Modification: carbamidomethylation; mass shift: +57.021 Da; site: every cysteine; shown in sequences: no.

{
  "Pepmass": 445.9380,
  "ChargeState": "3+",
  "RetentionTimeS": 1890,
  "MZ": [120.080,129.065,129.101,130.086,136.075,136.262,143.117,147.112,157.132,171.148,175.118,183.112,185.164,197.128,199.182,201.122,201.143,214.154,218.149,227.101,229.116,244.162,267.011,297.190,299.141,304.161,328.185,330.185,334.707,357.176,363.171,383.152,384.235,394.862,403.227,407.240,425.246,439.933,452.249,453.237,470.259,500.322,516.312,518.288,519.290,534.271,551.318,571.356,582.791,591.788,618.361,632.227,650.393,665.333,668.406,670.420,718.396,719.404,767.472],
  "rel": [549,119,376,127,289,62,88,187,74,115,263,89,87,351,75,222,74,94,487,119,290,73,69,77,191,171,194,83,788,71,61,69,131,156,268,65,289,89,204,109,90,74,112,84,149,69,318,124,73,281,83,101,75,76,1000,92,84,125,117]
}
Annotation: y1 = 147.11, y2 = 244.16, y4 = 500.32, y5 = 571.36, y6++ = 334.71, y7 = 767.47, y7++ = 384.24, b3 = 357.18, b4 = 470.26, b6 = 668.41, y1-H2O = 129.10, y1-NH3 = 130.09, b4-H2O = 452.25, b4-NH3 = 453.24, b5-H2O = 551.32, b6-H2O = 650.39, a2 = 214.15, p-H2O+++ = 439.93, int. PAK = 297.19, int. DLV = 328.19
First choice: QLDLVVPAKQPK (very high)
Modified residues: none
Molecular formula: C61H106N16O17
Precursor mass error: -0.0 ppm
Explained intensity: 41%
Bonds covered: 8 of 11
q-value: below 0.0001
Protein: Zygote defective protein 9 (zyg-9, G5EEM5)
Measured neutral mass: 1334.792 Da
Order not shown by the fragments: Q1-D3, K9-Q10

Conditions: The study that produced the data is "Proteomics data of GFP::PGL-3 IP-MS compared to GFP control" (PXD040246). Sampled organism(s): Caenorhabditis elegans. Conditions of this sample: material: embryos; treatment: heat stress (26 °C); extract: GFP-Trap immunoprecipitation. The peptides come from proteins digested with trypsin. Mass spectrometer Orbitrap Exploris 480, fragmentation HCD.